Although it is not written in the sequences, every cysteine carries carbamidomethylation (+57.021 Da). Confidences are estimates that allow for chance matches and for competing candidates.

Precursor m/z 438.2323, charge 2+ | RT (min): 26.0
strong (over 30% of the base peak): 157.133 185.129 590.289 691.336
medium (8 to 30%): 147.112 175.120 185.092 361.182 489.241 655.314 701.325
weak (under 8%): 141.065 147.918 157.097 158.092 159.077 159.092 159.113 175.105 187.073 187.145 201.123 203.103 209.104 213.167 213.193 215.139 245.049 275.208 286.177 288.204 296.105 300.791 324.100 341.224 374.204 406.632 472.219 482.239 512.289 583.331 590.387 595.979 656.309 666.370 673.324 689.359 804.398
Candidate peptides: {"ALTTQGER": "99%"}
Modified residues: none; Formula: C35H62N12O14; Calculated monoisotopic mass: 874.4508 Da; Precursor mass error: -0.9 ppm; Bonds covered: 5 of 7; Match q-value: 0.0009; Measured neutral mass: 874.450 Da
Assignments:
y6 691.336
a2 157.133
y5 590.289
b2 185.129
y1 175.120
y4 489.241
y3 361.182
TT-H2O internal 185.092
TT internal 203.103
y4-NH3 472.219
y6-H2O 673.324
y1-NH3 158.092
b3 286.177
GE-CO internal 159.077
GE internal 187.073
LT-CO internal 187.145
LT internal 215.139

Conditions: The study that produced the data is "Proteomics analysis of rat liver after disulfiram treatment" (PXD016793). Organism: Rattus norvegicus. Experimental condition: strain: Sprague-Dawley; material: liver; treatment: disulfiram; dose: 100 mg/kg body weight; medium: standard diet; time: 12 weeks. Digestion was done with trypsin. Spectra from Q Exactive, fragmentation method HCD.